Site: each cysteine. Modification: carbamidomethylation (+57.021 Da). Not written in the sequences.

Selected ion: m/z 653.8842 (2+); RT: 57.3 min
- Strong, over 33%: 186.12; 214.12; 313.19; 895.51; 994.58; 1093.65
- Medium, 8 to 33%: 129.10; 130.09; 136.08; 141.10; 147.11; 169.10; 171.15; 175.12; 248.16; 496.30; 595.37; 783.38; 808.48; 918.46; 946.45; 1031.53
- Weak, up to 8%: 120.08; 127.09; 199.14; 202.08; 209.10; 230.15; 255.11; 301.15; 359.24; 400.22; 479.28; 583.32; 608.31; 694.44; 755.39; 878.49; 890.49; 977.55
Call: NVVVSNVVHALR
Assignment confidence: 99%
Mods: none
Chemical formula: C57H99N19O16
Monoisotopic mass: 1305.7517 Da
Backbone bonds with an ion: 9 of 11
Source protein: Flagellar assembly protein FliH (TDE_1217, Q73ND8)
Location: 208-219
Order taken from the database: N1-V2, A10-L11
Peak assignments:
171.15 → internal-VV-CO
175.12 → y1
186.12 → a2
199.14 → internal-VV
202.08 → internal-SN
209.10 → internal-HA
214.12 → b2
301.15 → internal-VSN
313.19 → b3
359.24 → y3
400.22 → internal-VVSN
479.28 → y4-NH3
496.30 → y4
595.37 → y5
694.44 → y6
808.48 → y7
878.49 → y8-NH3
895.51 → y8
977.55 → y9-NH3
994.58 → y9
1093.65 → y10

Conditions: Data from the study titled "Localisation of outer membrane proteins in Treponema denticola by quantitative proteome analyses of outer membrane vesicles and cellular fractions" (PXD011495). Sample organism: Treponema denticola ATCC 35405. Sample conditions: strain: ATCC 35405. Protease: trypsin. How were the spectra acquired? On Q Exactive, using HCD.